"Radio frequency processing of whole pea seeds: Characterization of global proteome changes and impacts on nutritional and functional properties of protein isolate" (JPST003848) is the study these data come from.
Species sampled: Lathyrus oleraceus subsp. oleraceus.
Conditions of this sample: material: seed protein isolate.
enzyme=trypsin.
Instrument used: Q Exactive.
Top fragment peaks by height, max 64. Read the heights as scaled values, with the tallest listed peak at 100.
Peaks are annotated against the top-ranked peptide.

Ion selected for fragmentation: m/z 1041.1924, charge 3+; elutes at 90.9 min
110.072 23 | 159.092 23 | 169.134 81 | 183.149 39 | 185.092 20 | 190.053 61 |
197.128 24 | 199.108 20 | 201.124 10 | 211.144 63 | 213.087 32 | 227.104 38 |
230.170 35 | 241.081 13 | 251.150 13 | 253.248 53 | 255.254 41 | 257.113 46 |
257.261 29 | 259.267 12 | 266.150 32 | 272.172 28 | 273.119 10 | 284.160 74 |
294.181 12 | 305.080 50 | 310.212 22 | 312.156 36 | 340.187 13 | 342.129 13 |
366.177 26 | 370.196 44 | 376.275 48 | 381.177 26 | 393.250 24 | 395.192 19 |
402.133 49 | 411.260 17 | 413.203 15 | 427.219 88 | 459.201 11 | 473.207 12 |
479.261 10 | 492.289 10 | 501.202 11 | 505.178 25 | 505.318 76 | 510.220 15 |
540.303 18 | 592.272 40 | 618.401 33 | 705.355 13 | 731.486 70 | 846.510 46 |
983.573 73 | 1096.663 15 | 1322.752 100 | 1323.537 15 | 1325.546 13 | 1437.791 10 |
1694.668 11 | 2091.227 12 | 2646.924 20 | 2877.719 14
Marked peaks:
y1 376.275
y2 505.318
y3 618.401
y4 731.486
y5 846.510
y6 983.573
y6++ 492.289
y7 1096.663
y9 1322.752
b1 190.053
b2 305.080
b3 402.133
b4 501.202
b2-CH4SO 241.081
a4 473.207
int. PVS-H2O 266.150
int. GNT 273.119
int. PVS 284.160
int. PLV 310.212
int. DPV 312.156
int. PEI 340.187
int. DPE 342.129
int. IHD 366.177
int. TPLV 411.260
int. PVSE 413.203
int. WGNT 459.201
int. IHDL 479.261
int. PEIHD 592.272
int. PEIHDL 705.355
Imm-H 110.072
Imm-W 159.092
tag ion 230.170
First choice: (+42.01)-M(+15.99)DPVSEWGNTPLVTVDPEIHDLIEK(+229.16)
Certainty: 99%
Alternatives: none in contention
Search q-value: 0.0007 | Neutral mass: 3120.555 Da